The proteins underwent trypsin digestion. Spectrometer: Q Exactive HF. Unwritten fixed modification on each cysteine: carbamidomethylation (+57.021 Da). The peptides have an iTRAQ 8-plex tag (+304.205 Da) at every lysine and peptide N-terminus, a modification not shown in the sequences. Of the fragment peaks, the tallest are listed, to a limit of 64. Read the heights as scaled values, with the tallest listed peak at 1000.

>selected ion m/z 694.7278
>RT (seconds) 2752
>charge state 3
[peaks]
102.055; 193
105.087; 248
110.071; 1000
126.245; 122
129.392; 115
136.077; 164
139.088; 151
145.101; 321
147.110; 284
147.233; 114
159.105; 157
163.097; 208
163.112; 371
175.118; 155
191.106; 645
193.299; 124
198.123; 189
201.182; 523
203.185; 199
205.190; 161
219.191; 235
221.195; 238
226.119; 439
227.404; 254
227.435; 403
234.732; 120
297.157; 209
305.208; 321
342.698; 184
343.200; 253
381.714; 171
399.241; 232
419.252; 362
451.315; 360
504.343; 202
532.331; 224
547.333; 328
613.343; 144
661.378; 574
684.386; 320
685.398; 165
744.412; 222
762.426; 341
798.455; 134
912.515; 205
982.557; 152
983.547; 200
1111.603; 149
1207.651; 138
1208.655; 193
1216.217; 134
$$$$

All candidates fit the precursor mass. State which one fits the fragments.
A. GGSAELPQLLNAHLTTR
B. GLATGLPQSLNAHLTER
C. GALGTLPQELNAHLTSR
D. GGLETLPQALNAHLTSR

Candidate D: GGLETLPQALNAHLTSR. b and y ions with a match: 2 for A, 1 for B, 4 for C and 10 for D.

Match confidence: 0.99
Fragment matches: 102.055 = immonium E; 110.071 = immonium H; 175.118 = y1; 297.157 = internal-PQA; 342.698 = y6²⁺; 419.252 = b2; 504.343 = a3; 532.331 = b3; 613.343 = y5; 661.378 = b4; 684.386 = y6; 744.412 = b5-H2O; 762.426 = b5; 982.557 = y9; 1207.651 = y11; 1208.655 = y11 isotope